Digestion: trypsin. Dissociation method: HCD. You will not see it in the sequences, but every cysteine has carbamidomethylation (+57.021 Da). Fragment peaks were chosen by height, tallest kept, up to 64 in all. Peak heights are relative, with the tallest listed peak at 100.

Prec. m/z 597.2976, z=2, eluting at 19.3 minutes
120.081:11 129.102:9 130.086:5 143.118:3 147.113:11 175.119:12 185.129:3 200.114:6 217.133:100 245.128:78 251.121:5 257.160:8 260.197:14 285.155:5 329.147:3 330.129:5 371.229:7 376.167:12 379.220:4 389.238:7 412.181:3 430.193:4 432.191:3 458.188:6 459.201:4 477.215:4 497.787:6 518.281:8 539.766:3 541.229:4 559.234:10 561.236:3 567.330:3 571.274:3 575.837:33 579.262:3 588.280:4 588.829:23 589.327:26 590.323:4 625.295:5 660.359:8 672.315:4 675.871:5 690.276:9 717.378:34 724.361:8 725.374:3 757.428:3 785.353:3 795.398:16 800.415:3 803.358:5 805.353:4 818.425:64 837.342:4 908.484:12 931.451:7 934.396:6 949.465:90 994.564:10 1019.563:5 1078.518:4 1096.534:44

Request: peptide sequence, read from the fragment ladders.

The neutral mass is 1192.581 Da for the 2+ precursor at m/z 597.2976.

y series | from C-terminus | start H2O + H+ (19.018):
y1 147.113: +128.095 = K
y2 260.197: +113.084 = L/I
y3 389.238: +129.041 = perhaps E
y4 518.281: +129.043 = E
y6 660.359: +142.078 = perhaps A + A
y7 717.378: +57.019 = G
y8 818.425: +101.047 = T
y9 949.465: +131.040 = M
y10 1096.534: +147.069 = F
From the last y ion up to MH+: 97.05 = P

b series, N-terminal residue first, counted from a proton (1.007):
b2 245.128: +244.121 = a gap, perhaps F + P, or L/I + M
b3 376.167: +131.039 = M
b4 477.215: +101.048 = T
b? 805.353: +328.138 = an unassigned stretch
b? 934.396: +129.043 = perhaps E
Last b ion to MH+ minus water: 241.18 = a gap, perhaps K + L/I

These steps get as far as PFMTG<142.078>E<129.043>LK, leaving the gaps open. L stands for leucine or isoleucine, which have the same mass.

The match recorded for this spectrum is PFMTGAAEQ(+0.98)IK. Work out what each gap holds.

Gap 142.078 -> AA (142.074)
Gap 129.043 -> Q(+0.98) (129.043)
The peptide's calculated mass is 1192.580 Da.

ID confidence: very high, 99%
Peak annotations:
147.113,y1
260.197,y2
389.238,y3
518.281,y4
660.359,y6
717.378,y7
818.425,y8
949.465,y9
1096.534,y10
245.128,b2
376.167,b3
477.215,b4
805.353,b8
934.396,b9
129.102,y1-H2O
130.086,y1-NH3
371.229,y3-H2O
800.415,y8-H2O
931.451,y9-H2O
1078.518,y10-H2O
539.766,y10-H2O++
459.201,b4-H2O
217.133,a2
329.147,int. GAAE
330.129,int. AEQ(+0.98)
120.081,Imm-F